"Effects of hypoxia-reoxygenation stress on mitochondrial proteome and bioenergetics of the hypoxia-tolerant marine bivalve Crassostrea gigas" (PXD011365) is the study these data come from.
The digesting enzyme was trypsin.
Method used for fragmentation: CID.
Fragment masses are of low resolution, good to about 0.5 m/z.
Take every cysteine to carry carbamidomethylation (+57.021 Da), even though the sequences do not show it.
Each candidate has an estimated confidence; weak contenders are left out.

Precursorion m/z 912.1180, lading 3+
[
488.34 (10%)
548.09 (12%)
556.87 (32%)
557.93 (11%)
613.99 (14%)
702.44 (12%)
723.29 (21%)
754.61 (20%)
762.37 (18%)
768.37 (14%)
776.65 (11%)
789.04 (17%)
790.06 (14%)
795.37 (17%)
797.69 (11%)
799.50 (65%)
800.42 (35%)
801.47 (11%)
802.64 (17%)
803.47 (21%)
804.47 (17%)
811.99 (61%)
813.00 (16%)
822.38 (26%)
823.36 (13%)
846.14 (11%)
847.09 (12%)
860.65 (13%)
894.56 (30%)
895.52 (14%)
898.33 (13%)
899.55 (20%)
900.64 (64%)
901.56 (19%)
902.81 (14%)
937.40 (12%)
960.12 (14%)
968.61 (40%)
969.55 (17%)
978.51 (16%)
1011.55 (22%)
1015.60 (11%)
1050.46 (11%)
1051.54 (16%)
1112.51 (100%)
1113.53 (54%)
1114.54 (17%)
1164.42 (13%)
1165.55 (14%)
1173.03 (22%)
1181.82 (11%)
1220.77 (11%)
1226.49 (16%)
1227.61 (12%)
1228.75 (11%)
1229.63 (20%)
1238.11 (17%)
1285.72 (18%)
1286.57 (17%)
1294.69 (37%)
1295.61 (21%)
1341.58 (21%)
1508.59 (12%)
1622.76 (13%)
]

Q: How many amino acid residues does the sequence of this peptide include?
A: Its length is 25 residues.

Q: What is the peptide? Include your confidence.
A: {"AESHQAVVDIDDLDNPDTPESLLLK": "high, 99%"}

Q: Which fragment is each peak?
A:
556.87  y_10^2+
613.99  y_11^2+
702.44  y_6
723.29  b_7
799.50  y_7
800.42  y_7 isotope
811.99  b_15^2+
822.38  b_8
823.36  b_8 isotope
860.65  b_16^2+
899.55  y_16^2+
900.64  y_8
901.56  y_8 isotope
937.40  b_9
968.61  b_18^2+
1015.60  y_9
1050.46  b_10
1112.51  y_10
1113.53  y_10 isotope
1165.55  b_11
1181.82  b_22^2+
1226.49  y_11
1227.61  y_11 isotope
1238.11  b_23^2+
1285.72  b_24-H2O^2+
1294.69  b_24^2+
1341.58  y_12
1508.59  b_14
1622.76  b_15